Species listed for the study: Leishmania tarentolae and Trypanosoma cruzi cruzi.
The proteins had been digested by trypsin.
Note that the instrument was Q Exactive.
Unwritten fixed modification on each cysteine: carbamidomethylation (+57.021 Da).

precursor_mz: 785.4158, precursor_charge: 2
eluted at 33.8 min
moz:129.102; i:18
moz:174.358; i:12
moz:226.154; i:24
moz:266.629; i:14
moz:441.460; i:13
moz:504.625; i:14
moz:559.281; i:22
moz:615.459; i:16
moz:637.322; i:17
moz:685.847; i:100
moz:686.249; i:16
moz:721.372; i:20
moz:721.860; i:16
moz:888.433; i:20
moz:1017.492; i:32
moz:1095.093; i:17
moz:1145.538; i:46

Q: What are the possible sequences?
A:
1) KAPKQEESLPETGR | secure, 99%

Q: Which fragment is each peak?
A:
* 226.154 = internal PK
* 559.281 = y5
* 637.322 = y11^2
* 685.847 = y12^2
* 721.372 = y13^2
* 888.433 = y8
* 1017.492 = y9
* 1145.538 = y10

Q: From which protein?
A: RNA helicase (ECC02_002553, A0A7J6YC76, Trypanosoma cruzi), residues 2142 to 2155.

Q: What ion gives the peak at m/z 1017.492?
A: It is y9 at m/z 1017.492: the last 9 residues (EESLPETGR), charge 1+.

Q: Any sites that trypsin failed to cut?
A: 2, C-terminal to K1 and K4.

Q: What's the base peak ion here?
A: Peak at m/z 685.847, assigned y12^2: the last 12 residues (PKQEESLPETGR), charge 2+.